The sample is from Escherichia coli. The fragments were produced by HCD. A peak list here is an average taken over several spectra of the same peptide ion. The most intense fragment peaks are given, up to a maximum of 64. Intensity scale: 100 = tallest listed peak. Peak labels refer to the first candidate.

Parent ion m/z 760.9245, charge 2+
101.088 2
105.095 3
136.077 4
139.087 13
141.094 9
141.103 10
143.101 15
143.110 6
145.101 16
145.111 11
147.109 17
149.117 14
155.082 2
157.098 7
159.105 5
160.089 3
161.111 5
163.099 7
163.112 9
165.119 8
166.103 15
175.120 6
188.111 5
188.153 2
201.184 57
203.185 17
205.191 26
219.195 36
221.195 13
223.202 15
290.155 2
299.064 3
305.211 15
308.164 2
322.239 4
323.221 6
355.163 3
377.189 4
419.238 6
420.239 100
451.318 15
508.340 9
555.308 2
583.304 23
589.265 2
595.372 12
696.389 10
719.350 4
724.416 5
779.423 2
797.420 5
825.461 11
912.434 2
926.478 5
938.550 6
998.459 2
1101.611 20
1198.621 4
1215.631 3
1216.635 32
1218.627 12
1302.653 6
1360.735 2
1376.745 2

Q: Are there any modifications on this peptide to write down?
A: Yes. Present: an iTRAQ 8-plex tag on the N-terminus, deamidation on N1 and an iTRAQ 8-plex tag on K8.

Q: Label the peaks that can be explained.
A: 451.318 y1 +K[+304.2054], 508.340 y2 +G, 595.372 y3 +S, 724.416 y4 +E, 825.461 y5 +T, 938.550 y6 +I, 1101.611 y7 +Y, 420.239 b1 +[+304.2054]-N[+0.9840], 583.304 b2 +Y, 696.389 b3 +I, 926.478 b5 +TE, 779.423 b4-H2O, 555.308 a2, 136.077 immonium Y, 305.211 cleaved tag

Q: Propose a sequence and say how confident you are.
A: [+304.2054]-N[+0.9840]YITESGK[+304.2054]
Probability: 0.99

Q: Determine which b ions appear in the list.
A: b1, b2, b3 and b5.

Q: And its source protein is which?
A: Small ribosomal subunit protein bS18 (rpsR, P0A7T7), residues 31 to 38.

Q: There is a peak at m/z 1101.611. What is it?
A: It is y7 at m/z 1101.611: the last 7 residues (YITESGK), charge 1+.

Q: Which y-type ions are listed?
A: y1, y2, y3, y4, y5, y6 and y7.